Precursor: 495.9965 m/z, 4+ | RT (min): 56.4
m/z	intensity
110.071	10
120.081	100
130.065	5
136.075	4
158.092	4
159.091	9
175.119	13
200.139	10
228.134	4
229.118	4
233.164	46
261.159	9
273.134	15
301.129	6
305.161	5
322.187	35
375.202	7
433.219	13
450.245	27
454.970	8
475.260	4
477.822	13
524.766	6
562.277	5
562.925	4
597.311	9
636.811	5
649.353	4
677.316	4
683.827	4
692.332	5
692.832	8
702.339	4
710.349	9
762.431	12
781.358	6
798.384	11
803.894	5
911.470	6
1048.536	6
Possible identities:
1) FINWFSHHLSNFQFR with an M+1 precursor [strong]
Modified residues: none; Monoisotopic mass: 1978.9591 Da; Matched intensity: 83%; Protein match: Nuclear cap-binding protein subunit 1 (NCBP1, Q09161); Observed mass: 1979.957 Da (M+1 peak)
Ion assignments:
110.071: imm H
120.081: imm F
158.092: y1-NH3
159.091: imm W
175.119: y1
200.139: internal-IN-CO
228.134: internal-IN
233.164: a2
261.159: b2
273.134: internal-NW-CO
301.129: internal-NW
305.161: y2-NH3
322.187: y2
375.202: b3
433.219: y3-NH3
450.245: y3
524.766: y8++
597.311: y4
636.811: y10++
692.332: b11++
692.832: b11++ isotope
710.349: y11++
781.358: y6-NH3
798.384: y6
911.470: y7
1048.536: y8

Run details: Taxonomy: Homo sapiens. Peptides were generated by digestion with trypsin. The fragmentation method was HCD.